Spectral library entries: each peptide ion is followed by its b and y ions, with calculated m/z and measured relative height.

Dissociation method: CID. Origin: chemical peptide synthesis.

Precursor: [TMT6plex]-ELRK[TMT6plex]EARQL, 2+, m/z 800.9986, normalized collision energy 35
359.213	60	b1
416.262	20	y3
472.297	40	b2
487.299	549	y4
493.332	10	b4++
557.853	40	b5++
565.354	140	y7++
593.371	40	b6++
616.341	40	y5
621.896	999	y8++
628.398	60	b3
671.422	509	b7++
735.451	160	b8++
973.599	70	y6
985.656	40	b4
1114.698	490	b5
1129.700	10	y7
1185.736	20	b6
1242.784	50	y8

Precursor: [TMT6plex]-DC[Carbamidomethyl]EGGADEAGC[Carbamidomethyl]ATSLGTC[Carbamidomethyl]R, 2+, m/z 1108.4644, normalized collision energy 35
345.197	70	b1
493.219	90	y4
505.228	50	b2
606.303	110	y5
634.270	230	b3
691.292	30	b4
693.335	80	y6
748.313	110	b5
763.322	20	y15++
794.383	70	y7
819.350	160	b6
856.354	20	y17++
865.420	120	y8
934.377	999	b7
1025.450	100	y9
1063.420	619	b8
1082.472	230	y10
1134.457	130	b9
1153.509	440	y11
1191.479	110	b10
1282.551	769	y12
1351.509	80	b11
1397.578	70	y13
1422.546	90	b12
1468.615	20	y14
1523.594	60	b13
1582.658	320	y16
1610.626	10	b14
1723.710	60	b15
1780.732	30	b16
1871.732	90	y18
1881.779	20	b17

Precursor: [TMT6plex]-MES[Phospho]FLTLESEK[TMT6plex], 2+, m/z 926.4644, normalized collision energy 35
361.211	205	b1
376.276	743	y1
417.742	26	y5++
468.266	51	y6++
490.253	551	b2
505.318	167	y2
524.808	64	y7++
592.350	704	y3
598.342	897	y8++
657.252	115	b3
681.841	128	y9++
721.393	474	y4
746.363	141	y10++
804.320	807	b4
834.477	910	y5
917.404	999	b5
935.525	461	y6
1018.452	64	b6
1048.609	410	y7
1131.536	64	b7
1195.677	910	y8
1260.578	282	b8
1347.610	51	b9
1362.676	192	y9
1476.653	179	b10
1491.718	13	y10

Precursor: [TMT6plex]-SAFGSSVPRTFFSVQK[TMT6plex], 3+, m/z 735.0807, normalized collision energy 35
317.202	250	b1
376.276	549	y1
388.239	300	b2
504.334	500	y2
535.308	350	b3
559.811	450	b9++
592.329	150	b4
603.403	300	y3
610.335	150	b10++
669.890	549	y9++
679.361	150	b5
683.869	150	b11++
690.435	500	y4
719.424	549	y10++
757.404	100	b12++
762.940	200	y11++
766.393	500	b6
800.920	200	b13++
806.456	200	y12++
834.967	999	y13++
837.503	500	y5
850.454	200	b14++
865.462	949	b7
908.501	999	y14++
914.483	599	b15++
944.020	999	y15++
984.572	300	y6
1085.619	400	y7

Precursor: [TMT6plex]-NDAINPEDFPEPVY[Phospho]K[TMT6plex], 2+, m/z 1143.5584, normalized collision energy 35
344.213	10	b1
376.276	100	y1
459.240	220	b2
530.277	120	b3
619.305	70	y2
643.361	200	b4
718.374	20	y3
757.404	480	b5
765.360	20	y10++
815.427	490	y4
854.457	30	b6
878.923	10	y12++
914.442	30	y13++
944.469	50	y5
971.956	20	y14++
983.500	120	b7
1041.522	400	y6
1098.526	999	b8
1188.590	669	y7
1245.595	310	b9
1303.617	120	y8
1342.648	30	b10
1432.660	80	y9
1471.690	220	b11
1529.713	300	y10
1643.756	90	y11
1667.811	60	b13
1756.840	40	y12
1827.877	80	y13
1910.841	40	b14
1942.904	10	y14

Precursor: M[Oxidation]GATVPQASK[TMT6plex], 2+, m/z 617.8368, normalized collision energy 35
205.064	20	b2
276.101	30	b3
376.276	80	y1
377.149	40	b4
380.232	50	y5++
463.308	60	y2
476.217	220	b5
515.808	30	y8++
534.345	40	y3
544.319	30	y9++
573.270	50	b6
662.403	10	y4
701.329	10	b7
759.456	999	y5
772.366	20	b8
858.525	50	y6
859.398	30	b9
959.572	50	y7

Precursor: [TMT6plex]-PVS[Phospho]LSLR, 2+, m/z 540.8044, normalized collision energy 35
175.119	516	y1
288.203	354	y2
375.235	999	y3
377.697	64	y6++
426.291	354	b2
488.319	902	y4
593.290	805	b3
706.374	902	b4
754.386	64	y6
793.406	161	b5
906.490	129	b6

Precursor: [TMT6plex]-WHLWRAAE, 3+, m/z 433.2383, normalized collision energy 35
148.060	60	y1
219.098	30	y2
277.158	509	b2++
316.661	10	y5++
333.700	160	b3++
373.203	310	y6++
416.250	80	b1
426.740	250	b4++
441.733	20	y7++
446.236	190	y4
504.790	70	b5++
540.309	90	b6++
553.308	999	b2
575.827	380	b7++
632.315	909	y5
666.393	50	b3
745.399	290	y6

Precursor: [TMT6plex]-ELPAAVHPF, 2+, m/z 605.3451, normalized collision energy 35
263.139	270	y2
359.213	20	b1
400.198	50	y3
472.297	60	b2
474.279	709	b7++
499.266	10	y4
522.806	50	b8++
569.350	30	b3
570.303	30	y5
640.387	50	b4
641.341	10	y6
711.424	220	b5
738.393	30	y7
810.492	999	b6
947.551	400	b7